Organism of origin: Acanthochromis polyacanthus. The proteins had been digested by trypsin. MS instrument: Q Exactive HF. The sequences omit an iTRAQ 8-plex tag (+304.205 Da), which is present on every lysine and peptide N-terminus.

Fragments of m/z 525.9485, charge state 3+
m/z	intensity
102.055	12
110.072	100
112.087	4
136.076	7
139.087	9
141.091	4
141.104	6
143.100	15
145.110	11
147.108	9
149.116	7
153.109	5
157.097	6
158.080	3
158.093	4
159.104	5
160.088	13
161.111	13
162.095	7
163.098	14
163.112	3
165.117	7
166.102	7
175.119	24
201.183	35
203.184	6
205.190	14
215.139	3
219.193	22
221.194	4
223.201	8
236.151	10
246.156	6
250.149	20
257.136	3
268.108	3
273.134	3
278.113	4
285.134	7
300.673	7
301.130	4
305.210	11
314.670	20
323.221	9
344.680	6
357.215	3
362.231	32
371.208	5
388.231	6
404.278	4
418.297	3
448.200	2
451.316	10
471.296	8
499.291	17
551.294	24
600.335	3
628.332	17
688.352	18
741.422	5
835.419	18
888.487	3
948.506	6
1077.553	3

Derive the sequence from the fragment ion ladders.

The precursor, m/z 525.9485 with charge state 3+, has neutral mass 1574.824 Da.

Series: y; read from: C-terminus; start: water plus a proton (19.018):
y1 175.119: +156.101 = R
y3 388.231: +213.112 = a gap, perhaps G + R, or N + V
y4 551.294: +163.063 = Y
y5 688.352: +137.058 = H
y6 835.419: +147.067 = F
y7 948.506: +113.087 = L/I
y8 1077.553: +129.047 = E
Between the last y ion and the whole peptide (MH+): 498.28 = a gap, perhaps G + H, after taking off the terminal +304.21

b ions read from the N-terminal end; the starting point is a proton (1.007):
b1 362.231: +361.224 = G with the terminal +304.21
b2 499.291: +137.060 = H
b3 628.332: +129.041 = E
b4 741.422: +113.090 = L/I
b5 888.487: +147.065 = F

So far the sequence reads GHELFHY<213.112>R, with masses in place of the unread parts. L stands for leucine or isoleucine, which have the same mass.

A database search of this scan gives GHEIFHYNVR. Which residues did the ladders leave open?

- NV: calculated 213.111, observed 213.112
Its calculated mass is 1574.826 Da, and the precursor gives 1574.824.

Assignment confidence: near certain
Fragment matches: 102.055 E immonium; 110.072 H immonium; 112.087 R-NH3 immonium; 136.076 Y immonium; 158.093 y1-NH3; 175.119 y1; 250.149 b2 2+; 273.134 internal-HY-CO; 278.113 internal-YN; 285.134 internal-FH; 301.130 internal-HY; 305.210 tag ion; 314.670 b3 2+; 344.680 y5 2+; 362.231 b1; 371.208 b4 2+; 388.231 y3; 448.200 internal-FHY; 471.296 a2; 499.291 b2; 551.294 y4; 600.335 a3; 628.332 b3; 688.352 y5; 741.422 b4; 835.419 y6; 888.487 b5; 948.506 y7; 1077.553 y8